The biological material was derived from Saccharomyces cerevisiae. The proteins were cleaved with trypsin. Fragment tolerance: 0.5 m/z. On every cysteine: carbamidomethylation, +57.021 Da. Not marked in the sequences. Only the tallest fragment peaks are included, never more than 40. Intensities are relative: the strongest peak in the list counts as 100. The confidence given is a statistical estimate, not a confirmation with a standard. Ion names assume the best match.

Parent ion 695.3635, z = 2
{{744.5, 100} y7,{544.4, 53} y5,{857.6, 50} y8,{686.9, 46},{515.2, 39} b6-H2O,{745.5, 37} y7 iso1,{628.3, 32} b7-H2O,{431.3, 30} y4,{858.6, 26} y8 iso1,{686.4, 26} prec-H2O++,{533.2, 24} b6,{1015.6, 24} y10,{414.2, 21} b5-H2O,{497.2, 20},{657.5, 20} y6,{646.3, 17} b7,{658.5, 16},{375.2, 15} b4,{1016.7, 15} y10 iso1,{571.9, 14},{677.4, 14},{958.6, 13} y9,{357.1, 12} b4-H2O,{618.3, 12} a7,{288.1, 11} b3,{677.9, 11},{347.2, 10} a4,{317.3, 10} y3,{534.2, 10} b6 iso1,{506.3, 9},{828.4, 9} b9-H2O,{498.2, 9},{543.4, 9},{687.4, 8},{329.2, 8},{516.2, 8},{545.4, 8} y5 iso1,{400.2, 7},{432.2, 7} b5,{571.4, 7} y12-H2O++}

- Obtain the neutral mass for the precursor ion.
  1388.712 Da [(m/z − 1.00728) × 2].

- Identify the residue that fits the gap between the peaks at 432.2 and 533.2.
  With a residue mass of 101.0, threonine (T) matches the gap of 101.0.

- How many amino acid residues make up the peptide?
  Its length is 14 residues.

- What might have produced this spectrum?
  DDGSGTISLLNVAK
Conf.: 99%

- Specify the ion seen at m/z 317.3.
  The peak at m/z 317.3 is y3: the last 3 residues (VAK), charge 1+.

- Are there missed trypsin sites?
  Missed sites: 0.

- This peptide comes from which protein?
  Aminopeptidase Y (APE3, P37302), residues 326 to 339.